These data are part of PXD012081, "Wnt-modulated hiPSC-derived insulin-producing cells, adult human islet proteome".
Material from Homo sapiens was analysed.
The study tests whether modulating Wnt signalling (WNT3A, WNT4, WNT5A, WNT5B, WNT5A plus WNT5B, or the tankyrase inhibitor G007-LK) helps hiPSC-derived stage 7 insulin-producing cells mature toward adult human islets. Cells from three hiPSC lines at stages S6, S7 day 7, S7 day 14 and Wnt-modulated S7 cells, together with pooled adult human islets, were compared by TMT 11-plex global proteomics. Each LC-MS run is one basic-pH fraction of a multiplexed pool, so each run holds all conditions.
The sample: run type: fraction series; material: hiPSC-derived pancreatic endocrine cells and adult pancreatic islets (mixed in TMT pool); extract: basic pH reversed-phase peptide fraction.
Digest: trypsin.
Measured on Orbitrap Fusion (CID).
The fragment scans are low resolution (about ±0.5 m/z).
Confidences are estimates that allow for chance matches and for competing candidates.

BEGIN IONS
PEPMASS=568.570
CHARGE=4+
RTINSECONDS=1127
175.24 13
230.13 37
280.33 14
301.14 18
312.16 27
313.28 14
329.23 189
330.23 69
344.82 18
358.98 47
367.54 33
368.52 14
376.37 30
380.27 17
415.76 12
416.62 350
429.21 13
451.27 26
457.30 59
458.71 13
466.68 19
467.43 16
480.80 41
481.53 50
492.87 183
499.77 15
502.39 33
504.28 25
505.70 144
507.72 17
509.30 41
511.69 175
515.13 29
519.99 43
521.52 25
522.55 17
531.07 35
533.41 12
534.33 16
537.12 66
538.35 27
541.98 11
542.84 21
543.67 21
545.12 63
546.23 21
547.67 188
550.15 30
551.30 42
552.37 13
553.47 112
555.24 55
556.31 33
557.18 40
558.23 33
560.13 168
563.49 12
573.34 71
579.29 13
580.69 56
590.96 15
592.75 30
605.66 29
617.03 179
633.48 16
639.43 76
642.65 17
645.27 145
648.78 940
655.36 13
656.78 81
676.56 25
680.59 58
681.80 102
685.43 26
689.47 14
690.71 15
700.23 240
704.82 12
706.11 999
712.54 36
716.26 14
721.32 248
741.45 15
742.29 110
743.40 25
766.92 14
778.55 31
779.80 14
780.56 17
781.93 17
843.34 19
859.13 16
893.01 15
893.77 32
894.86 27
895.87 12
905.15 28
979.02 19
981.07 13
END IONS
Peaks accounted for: 329.23 = y3 | 555.24 = y5 | 656.78 = y11²⁺ | 721.32 = y12²⁺ | 778.55 = y13²⁺ | 416.62 = b3²⁺ | 645.27 = b8²⁺ | 648.78 = b12³⁺
Proposed sequence: [+229.1629]-K[+229.1629]EDEGAAEAK[+229.1629]PEPGR - firm
PTMs: a TMT 6/10/11-plex tag on the N-terminus, a TMT 6/10/11-plex tag on K1 and a TMT 6/10/11-plex tag on K10; Monoisotopic mass: 2270.2475 Da; Intensity explained: 30%; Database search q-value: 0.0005; Observed mass: 2270.251 Da; Order not fixed by the main ion series: K1-E2, G5-E8, A9-K10, P11-E12, P13-R15